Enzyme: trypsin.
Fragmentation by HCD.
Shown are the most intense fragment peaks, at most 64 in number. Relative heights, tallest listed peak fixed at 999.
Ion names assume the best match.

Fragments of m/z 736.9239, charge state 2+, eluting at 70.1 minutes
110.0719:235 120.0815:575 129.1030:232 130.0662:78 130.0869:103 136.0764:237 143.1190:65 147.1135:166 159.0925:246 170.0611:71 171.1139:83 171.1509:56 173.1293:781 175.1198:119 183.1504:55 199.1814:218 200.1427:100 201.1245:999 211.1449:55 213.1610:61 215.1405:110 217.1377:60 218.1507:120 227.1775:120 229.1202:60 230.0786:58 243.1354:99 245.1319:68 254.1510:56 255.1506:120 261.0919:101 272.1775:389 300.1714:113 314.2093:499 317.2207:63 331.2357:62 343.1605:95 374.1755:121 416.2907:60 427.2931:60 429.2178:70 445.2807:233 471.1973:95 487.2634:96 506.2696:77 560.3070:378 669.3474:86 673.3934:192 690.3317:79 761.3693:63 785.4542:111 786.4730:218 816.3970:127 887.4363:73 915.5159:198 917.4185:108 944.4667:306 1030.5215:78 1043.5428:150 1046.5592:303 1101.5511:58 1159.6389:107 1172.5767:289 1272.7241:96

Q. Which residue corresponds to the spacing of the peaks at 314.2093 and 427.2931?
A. Spacing 113.0838 -> leucine or isoleucine (L/I), residue mass 113.0841.

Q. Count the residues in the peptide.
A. 13 residues.

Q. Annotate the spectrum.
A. 129.1030 [y1-H2O], 130.0869 [y1-NH3], 147.1135 [y1], 173.1293 [a2], 199.1814 [internal-LI-CO], 201.1245 [b2], 213.1610 [internal-VL], 215.1405 [internal-EL-CO], 217.1377 [internal-IM-CO], 218.1507 [y2], 227.1775 [internal-LI], 229.1202 [internal-DI], 230.0786 [internal-ND], 243.1354 [internal-EL], 245.1319 [internal-IM], 261.0919 [internal-ME], 314.2093 [b3], 331.2357 [y3], 343.1605 [internal-IND], 374.1755 [internal-IME], 427.2931 [b4], 487.2634 [internal-LIME], 560.3070 [y5], 673.3934 [y6], 786.4730 [y7], 915.5159 [y8], 1046.5592 [y9], 1159.6389 [y10], 1272.7241 [y11]

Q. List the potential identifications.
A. TVLIMELINDIAK
Confidence: 0.99
Next best: none found

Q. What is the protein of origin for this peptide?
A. H(+)-transporting two-sector ATPase (A0A3B6GXH5), residues 84 to 96.

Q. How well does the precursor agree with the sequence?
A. Calculated m/z: 736.9233; error: +0.8 ppm.

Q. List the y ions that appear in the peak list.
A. y1, y2, y3, y5, y6, y7, y8, y9, y10 and y11.

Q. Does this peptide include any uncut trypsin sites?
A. The peptide contains none.